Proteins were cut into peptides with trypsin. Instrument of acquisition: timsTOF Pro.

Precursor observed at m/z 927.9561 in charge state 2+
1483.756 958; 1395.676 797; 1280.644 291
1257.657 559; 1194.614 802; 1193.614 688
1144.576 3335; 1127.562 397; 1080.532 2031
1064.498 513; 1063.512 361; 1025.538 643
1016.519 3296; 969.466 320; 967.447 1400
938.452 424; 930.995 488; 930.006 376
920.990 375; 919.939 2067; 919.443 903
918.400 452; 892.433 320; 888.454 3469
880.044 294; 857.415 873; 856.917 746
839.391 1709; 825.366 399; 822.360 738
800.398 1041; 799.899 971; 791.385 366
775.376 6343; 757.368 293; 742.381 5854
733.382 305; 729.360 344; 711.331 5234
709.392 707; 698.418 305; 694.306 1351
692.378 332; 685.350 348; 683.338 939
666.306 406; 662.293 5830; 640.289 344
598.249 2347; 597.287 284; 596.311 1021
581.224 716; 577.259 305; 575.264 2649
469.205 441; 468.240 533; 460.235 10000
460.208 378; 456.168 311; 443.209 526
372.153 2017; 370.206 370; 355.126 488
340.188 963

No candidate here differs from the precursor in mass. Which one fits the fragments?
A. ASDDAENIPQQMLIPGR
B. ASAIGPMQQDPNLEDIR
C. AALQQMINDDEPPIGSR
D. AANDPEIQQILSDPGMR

The answer is D, AANDPEIQQILSDPGMR. Ion matches (b and y): 1 for A, 1 for B, 2 for C and 23 for D.

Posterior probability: 99%
Matched peaks:
y4: 460.235
y7: 775.376
y13 2+: 742.381
y6: 662.293
b7: 711.331
y8: 888.454
y10: 1144.576
y9: 1016.519
y5: 575.264
b6: 598.249
b10: 1080.532
b4: 372.153
b8: 839.391
b9: 967.447
b7-NH3: 694.306
y14 2+ 13C: 800.398
y14 2+: 799.899
int PEI: 340.188
y13: 1483.756
a7: 683.338
prec-NH3 2+: 919.443
y15 2+ 13C: 857.415
b11 13C: 1194.614
b13: 1395.676
y15 2+: 856.917
b8-NH3: 822.360
b6-NH3: 581.224
int PEIQQI: 709.392
b11: 1193.614
y11: 1257.657
y4-NH3: 443.209
b4-NH3: 355.126
b5: 469.205
int IQQ: 370.206
y14-NH3 2+: 791.385
b10-NH3: 1063.512
y16 2+: 892.433
y13-H2O 2+: 733.382
y7-H2O: 757.368
b12: 1280.644